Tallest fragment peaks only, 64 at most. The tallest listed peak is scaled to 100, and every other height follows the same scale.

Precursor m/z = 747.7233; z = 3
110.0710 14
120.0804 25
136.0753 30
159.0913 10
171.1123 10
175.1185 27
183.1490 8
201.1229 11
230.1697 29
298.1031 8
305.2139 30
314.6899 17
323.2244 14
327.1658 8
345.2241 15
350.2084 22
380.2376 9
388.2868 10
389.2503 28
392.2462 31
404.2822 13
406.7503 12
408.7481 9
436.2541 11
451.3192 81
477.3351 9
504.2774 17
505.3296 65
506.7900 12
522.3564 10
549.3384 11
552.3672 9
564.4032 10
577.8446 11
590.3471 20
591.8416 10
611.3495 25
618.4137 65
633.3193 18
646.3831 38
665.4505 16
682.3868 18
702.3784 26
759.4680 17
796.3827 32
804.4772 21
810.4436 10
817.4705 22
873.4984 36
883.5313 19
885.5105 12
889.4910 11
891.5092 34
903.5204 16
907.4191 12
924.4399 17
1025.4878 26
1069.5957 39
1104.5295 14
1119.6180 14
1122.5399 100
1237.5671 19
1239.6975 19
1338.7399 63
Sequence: [+304.2071]-SLLEGSIDPTQYEDTLR
Match probability: 0.99
Formula: C91[13C]7H158N22[15N]2O35 | Calculated monoisotopic mass: 2240.1497 Da | Precursor error: -0.7 ppm | Intensity explained: 47% | Bond coverage: 14 of 16 | Neutral mass: 2240.148 Da
Peak labels:
110.0710 14 unknown
120.0804 25 unknown
136.0753 30 Y immonium
159.0913 10 unknown
171.1123 10 unknown
175.1185 27 y1+
183.1490 8 unknown
201.1229 11 int(SI)
230.1697 29 unknown
298.1031 8 unknown
305.2139 30 intact tag
314.6899 17 unknown
323.2244 14 unknown
327.1658 8 int(PTQ)
345.2241 15 unknown
350.2084 22 unknown
380.2376 9 unknown
388.2868 10 unknown
389.2503 28 y3+
392.2462 31 b1+
404.2822 13 unknown
406.7503 12 unknown
408.7481 9 unknown
436.2541 11 unknown
451.3192 81 unknown
477.3351 9 a2+
504.2774 17 y4+
505.3296 65 b2+
506.7900 12 unknown
522.3564 10 unknown
549.3384 11 unknown
552.3672 9 unknown
564.4032 10 unknown
577.8446 11 unknown
590.3471 20 unknown
591.8416 10 unknown
611.3495 25 unknown
618.4137 65 b3+
633.3193 18 y5+
646.3831 38 unknown
665.4505 16 unknown
682.3868 18 unknown
702.3784 26 unknown
759.4680 17 unknown
796.3827 32 y6+
804.4772 21 b5+
810.4436 10 unknown
817.4705 22 unknown
873.4984 36 b6-H2O+
883.5313 19 unknown
885.5105 12 unknown
889.4910 11 unknown
891.5092 34 b6+
903.5204 16 unknown
907.4191 12 y7-NH3+
924.4399 17 y7+
1025.4878 26 y8+
1069.5957 39 unknown
1104.5295 14 y9-H2O+
1119.6180 14 b8+
1122.5399 100 y9+
1237.5671 19 y10+
1239.6975 19 unknown
1338.7399 63 unknown

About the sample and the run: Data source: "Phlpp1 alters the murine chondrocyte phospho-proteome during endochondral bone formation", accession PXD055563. Origin (species): Mus musculus. Sample conditions: material: chondrocytes; extract: total protein (unenriched); fraction: 09. Proteolysis was carried out with trypsin. Source instrument: Orbitrap Fusion Lumos.